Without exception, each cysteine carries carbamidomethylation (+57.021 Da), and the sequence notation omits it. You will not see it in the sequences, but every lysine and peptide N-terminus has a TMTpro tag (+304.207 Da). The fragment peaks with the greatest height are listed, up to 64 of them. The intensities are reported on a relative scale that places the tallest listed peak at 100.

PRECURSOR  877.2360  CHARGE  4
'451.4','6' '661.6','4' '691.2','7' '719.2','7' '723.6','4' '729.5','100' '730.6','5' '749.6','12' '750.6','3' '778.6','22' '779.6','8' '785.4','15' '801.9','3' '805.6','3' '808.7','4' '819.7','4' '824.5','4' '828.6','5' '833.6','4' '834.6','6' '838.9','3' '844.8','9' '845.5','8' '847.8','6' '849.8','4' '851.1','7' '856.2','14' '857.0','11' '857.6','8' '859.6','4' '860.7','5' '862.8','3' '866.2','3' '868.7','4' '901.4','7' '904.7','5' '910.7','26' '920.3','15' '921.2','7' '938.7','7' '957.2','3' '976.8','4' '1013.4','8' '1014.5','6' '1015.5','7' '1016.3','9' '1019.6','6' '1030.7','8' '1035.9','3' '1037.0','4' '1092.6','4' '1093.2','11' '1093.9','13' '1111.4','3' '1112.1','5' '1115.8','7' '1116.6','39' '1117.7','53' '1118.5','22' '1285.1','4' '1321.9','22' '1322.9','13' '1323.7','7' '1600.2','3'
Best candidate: LAMEPEETKKDPASQCPTEK
Conf.: 98%
Modified residues: only the fixed ones
Error: +5.7 ppm
Share of listed intensity explained: 42%
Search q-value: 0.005
Protein: Transcription regulator protein BACH1 (BACH1, O14867)
Residues: 284-303
Taxon: Homo sapiens
Precursor neutral mass: 3504.915 Da
Order not shown by the fragments: L1-E4, P5-E6, E7-K9, P12-A13, S14-Q15, P17-E19
Marked peaks: 451.4 y1; 661.6 y9^2; 719.2 y10^2; 729.5 b11^3; 749.6 b4; 750.6 b4 13C; 778.6 y4; 779.6 y4 13C; 785.4 b13^3; 819.7 b9^2; 828.6 b5-H2O; 844.8 y14^3; 920.3 y16^3; 938.7 y5; 1035.9 b10^2; 1093.2 b11^2; 1285.1 b15^2; 1321.9 y9; 1322.9 y9 13C

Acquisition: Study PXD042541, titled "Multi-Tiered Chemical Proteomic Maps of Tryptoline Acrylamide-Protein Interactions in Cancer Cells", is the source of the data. The sample material stems from Homo sapiens. Recorded for this sample: strain: Ramos; material: cells. Enzyme: trypsin. The data were collected using CID fragmentation. The fragment scans are low resolution (about ±0.5 m/z).